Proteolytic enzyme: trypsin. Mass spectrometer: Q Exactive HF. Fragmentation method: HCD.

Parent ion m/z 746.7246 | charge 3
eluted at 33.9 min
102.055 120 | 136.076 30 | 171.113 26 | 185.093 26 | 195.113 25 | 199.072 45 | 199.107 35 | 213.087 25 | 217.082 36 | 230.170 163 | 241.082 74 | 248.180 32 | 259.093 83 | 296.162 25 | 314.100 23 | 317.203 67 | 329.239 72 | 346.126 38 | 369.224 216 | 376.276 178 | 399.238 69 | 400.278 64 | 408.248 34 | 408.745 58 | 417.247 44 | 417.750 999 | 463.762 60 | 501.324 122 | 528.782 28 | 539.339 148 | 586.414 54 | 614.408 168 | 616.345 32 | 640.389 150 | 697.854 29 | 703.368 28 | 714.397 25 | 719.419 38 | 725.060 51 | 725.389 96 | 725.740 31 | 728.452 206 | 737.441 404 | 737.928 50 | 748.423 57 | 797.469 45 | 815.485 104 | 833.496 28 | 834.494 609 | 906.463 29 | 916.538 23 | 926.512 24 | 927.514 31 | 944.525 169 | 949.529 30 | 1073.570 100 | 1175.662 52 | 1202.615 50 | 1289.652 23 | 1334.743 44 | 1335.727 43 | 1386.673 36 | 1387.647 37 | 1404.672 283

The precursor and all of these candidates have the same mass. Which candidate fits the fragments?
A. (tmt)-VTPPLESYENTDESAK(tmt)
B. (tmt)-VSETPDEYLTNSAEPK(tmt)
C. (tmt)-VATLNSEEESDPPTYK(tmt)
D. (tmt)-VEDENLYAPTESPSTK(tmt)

C ((tmt)-VATLNSEEESDPPTYK(tmt)). Compare the matched b and y ions: 2 for A, 2 for B, 19 for C and 2 for D.

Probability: 99%
Explained peaks: 417.750 is y5++; 834.494 is y5; 737.441 is y4; 1404.672 is b11; 369.224 is y4++; 728.452 is b5; 376.276 is y1; 944.525 is b7; 614.408 is b4; 230.170 is intact tag; 640.389 is y3; 539.339 is y2; 501.324 is b3; 102.055 is imm. E; 815.485 is b6; 1073.570 is b8; 259.093 is internal EE; 241.082 is internal EE-H2O; 329.239 is b1; 400.278 is b2; 408.745 is y5-H2O++; 586.414 is a4; 1202.615 is b9; 199.072 is internal SE-H2O; 797.469 is b6-H2O; 346.126 is internal SEE; 1387.647 is b11-NH3; 1386.673 is b11-H2O; 217.082 is internal SE; 199.107 is internal PT; 949.529 is y6; 136.076 is imm. Y; 185.093 is internal DP-CO; 171.113 is internal PT-CO; 195.113 is internal PP; 296.162 is internal PPT; 213.087 is internal DP; 926.512 is b7-H2O; 916.538 is a7; 1289.652 is b10